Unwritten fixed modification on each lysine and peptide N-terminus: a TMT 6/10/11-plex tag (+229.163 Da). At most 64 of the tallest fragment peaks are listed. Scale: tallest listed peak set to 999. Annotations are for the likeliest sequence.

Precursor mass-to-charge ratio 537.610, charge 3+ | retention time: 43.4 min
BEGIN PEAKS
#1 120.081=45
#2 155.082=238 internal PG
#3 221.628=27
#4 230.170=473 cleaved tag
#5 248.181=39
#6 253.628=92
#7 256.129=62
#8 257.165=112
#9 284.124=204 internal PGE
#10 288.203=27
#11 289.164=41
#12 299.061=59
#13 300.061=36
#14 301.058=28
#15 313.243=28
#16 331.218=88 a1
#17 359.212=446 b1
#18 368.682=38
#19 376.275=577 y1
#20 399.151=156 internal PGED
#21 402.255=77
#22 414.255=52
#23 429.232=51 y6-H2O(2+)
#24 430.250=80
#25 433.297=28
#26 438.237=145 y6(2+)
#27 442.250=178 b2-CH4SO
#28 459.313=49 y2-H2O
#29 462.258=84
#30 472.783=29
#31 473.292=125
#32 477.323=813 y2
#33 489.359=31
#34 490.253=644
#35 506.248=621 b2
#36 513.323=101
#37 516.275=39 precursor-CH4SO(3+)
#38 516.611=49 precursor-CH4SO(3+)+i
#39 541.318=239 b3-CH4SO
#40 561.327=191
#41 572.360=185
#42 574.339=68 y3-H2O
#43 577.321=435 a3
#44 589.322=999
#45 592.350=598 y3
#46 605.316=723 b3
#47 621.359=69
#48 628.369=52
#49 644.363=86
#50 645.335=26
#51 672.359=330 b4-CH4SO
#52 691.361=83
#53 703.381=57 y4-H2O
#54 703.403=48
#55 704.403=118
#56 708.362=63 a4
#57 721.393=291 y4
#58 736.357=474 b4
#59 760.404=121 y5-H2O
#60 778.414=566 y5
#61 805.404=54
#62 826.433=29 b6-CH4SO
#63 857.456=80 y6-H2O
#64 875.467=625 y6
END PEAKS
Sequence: EM[+15.9949]VMPGEDTK
Estimated confidence: likely
Also possible: EMVM[+15.9949]PGEDTK - unlikely
Observed mass: 1609.808 Da

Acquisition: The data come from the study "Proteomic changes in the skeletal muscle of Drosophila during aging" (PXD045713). Sample species: Drosophila melanogaster. Experimental condition: run type: fraction series; strain: w1118; material: thorax (skeletal muscle), male; mixed conditions: age 1 week and 8 weeks; fraction: 7. Proteolytic enzyme: trypsin. Fragmentation: HCD; instrument: Orbitrap Fusion.